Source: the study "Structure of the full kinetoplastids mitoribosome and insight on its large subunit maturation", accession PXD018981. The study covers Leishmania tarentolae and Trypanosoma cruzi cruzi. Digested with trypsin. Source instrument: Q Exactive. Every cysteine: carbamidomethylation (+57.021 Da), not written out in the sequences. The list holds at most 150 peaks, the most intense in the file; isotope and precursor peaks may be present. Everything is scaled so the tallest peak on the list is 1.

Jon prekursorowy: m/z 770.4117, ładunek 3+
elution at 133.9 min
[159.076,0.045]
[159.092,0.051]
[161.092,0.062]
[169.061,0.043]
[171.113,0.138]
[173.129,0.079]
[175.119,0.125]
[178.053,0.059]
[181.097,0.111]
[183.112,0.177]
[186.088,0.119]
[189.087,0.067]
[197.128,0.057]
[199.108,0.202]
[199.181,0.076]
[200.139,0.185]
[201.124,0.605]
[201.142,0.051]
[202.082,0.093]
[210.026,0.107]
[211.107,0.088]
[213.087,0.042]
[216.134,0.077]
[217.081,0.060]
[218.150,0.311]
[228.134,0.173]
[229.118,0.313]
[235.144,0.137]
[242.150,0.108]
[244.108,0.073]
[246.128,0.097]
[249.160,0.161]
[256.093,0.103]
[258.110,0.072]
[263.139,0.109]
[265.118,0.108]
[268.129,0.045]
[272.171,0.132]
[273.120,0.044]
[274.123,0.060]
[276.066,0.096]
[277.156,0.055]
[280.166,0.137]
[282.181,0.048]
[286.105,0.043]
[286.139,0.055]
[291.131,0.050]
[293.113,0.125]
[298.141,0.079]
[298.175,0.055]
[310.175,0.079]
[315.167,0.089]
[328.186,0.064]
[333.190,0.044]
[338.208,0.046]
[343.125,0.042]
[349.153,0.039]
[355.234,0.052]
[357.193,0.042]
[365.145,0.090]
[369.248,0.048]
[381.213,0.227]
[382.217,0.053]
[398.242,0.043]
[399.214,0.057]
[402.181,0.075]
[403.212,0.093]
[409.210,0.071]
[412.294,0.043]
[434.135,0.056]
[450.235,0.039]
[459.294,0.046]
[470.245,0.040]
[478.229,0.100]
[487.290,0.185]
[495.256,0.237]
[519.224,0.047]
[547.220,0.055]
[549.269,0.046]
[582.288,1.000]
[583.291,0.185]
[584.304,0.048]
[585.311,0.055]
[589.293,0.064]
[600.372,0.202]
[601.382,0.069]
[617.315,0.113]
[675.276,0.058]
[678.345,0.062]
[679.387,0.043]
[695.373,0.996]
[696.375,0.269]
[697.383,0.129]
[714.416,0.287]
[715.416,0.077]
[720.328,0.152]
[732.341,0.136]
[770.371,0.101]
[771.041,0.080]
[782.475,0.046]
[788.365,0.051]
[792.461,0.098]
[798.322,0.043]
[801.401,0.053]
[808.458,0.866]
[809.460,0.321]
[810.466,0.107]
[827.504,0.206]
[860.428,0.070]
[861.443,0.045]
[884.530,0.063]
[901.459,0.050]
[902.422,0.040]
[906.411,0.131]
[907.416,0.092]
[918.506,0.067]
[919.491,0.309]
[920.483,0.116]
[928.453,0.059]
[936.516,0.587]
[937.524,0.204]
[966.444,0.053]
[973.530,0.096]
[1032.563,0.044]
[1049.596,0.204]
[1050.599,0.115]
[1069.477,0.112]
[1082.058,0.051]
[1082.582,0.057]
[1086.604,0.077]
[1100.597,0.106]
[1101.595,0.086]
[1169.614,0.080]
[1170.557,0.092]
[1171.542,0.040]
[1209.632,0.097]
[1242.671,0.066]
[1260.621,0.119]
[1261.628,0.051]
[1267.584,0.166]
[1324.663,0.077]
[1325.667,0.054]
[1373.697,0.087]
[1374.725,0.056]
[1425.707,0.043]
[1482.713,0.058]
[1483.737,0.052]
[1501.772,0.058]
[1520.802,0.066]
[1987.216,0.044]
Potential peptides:
* TSKGLLNLGTDCLQLLSNYAK (near certain, 99%)
Formula: C100H169N27O33S; Theoretical neutral mass: 2308.2097 Da; Precursor error: +1.6 ppm; Cleavages seen: 17 of 20; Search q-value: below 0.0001; From protein: Uncharacterized protein (LtaPh_1612200, A0A640KCQ4); Protein's organism: Leishmania tarentolae
Fragment ions: 218.150 = y2+ | 381.213 = y3+ | 495.256 = y4+ | 582.288 = y5+ | 695.373 = y6+ | 808.458 = y7+ | 936.516 = y8+ | 1049.596 = y9+ | 1209.632 = y10+ | 1324.663 = y11+ | 1425.707 = y12+ | 1482.713 = y13+ | 189.087 = b2+ | 487.290 = b5+ | 600.372 = b6+ | 714.416 = b7+ | 827.504 = b8+ | 884.530 = b9+ | 1100.597 = b11+ | 1260.621 = b12+ | 1373.697 = b13+ | 1501.772 = b14+ | 1082.058 = b20++ | 200.139 = y2-H2O+ | 201.124 = y2-NH3+ | 478.229 = y4-NH3+ | 678.345 = y6-NH3+ | 918.506 = y8-H2O+ | 919.491 = y8-NH3+ | 1032.563 = y9-NH3+ | 235.144 = b5-H2O++ | 1082.582 = b11-H2O+ | 161.092 = a2+ | 459.294 = a5+ | 159.076 = internal GT | 171.113 = internal GL | 202.082 = internal SN | 216.134 = internal SK | 217.081 = internal TD | 228.134 = internal LN | 242.150 = internal LQ | 246.128 = internal CL-CO | 274.123 = internal CL | 276.066 = internal DC | 315.167 = internal LSN | 349.153 = internal NYA | 355.234 = internal LQL | 365.145 = internal SNY | 398.242 = internal GLLN | 402.181 = internal CLQ | 412.294 = internal KGLL | 434.135 = internal GTDC | 201.142 = y2-H2O+ isotope | 382.217 = y3+ isotope | 583.291 = y5+ isotope | 601.382 = b6+ isotope | 696.375 = y6+ isotope | 697.383 = y6+ 2nd isotope | 715.416 = b7+ isotope | 809.460 = y7+ isotope | 810.466 = y7+ 2nd isotope | 937.524 = y8+ isotope | 1050.599 = y9+ isotope | 1101.595 = b11+ isotope | 1261.628 = b12+ isotope | 1325.667 = y11+ isotope